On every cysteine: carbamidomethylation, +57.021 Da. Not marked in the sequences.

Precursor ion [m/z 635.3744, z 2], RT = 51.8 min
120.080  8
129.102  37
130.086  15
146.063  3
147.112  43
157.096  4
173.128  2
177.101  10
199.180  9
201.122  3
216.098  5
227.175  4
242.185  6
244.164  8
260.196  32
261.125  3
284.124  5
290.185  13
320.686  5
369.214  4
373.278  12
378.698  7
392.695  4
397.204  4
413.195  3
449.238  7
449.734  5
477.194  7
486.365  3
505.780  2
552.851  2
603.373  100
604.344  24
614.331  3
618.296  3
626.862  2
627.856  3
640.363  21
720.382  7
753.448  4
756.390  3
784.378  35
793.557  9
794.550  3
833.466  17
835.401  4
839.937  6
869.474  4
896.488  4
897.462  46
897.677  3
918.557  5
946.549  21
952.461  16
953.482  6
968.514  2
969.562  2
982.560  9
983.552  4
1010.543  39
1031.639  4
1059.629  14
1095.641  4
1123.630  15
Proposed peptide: (ac)-MM(ox)RPPIILLK [55%]; alternatively (ac)-M(ox)MRPPIILLK [45%]
Taxon: Caenorhabditis elegans
Neutral mass: 1268.734 Da
Interpreted peaks under the best match: 129.102 (y1-H2O) | 130.086 (y1-NH3) | 146.063 (a1) | 147.112 (y1) | 242.185 (y2-H2O) | 260.196 (y2) | 373.278 (y3) | 392.695 (b6++) | 413.195 (b3-CH4SO) | 449.238 (b7++) | 477.194 (b3) | 486.365 (y4) | 505.780 (b8++) | 603.373 (precursor-CH4SO++) | 626.862 (precursor-NH3++) | 720.382 (b6-CH4SO) | 756.390 (a6) | 784.378 (b6) | 793.557 (y7) | 833.466 (b7-CH4SO) | 869.474 (a7) | 897.462 (b7) | 946.549 (b8-CH4SO) | 1010.543 (b8) | 1059.629 (b9-CH4SO) | 1095.641 (a9) | 1123.630 (b9)

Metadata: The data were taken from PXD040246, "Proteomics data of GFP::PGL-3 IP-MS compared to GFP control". Sample source (organism): Caenorhabditis elegans. Recorded for this sample: material: embryos; treatment: heat stress (26 °C); extract: GFP-Trap immunoprecipitation. Peptides were generated by digestion with trypsin. Instrument: Orbitrap Exploris 480; fragmentation: HCD.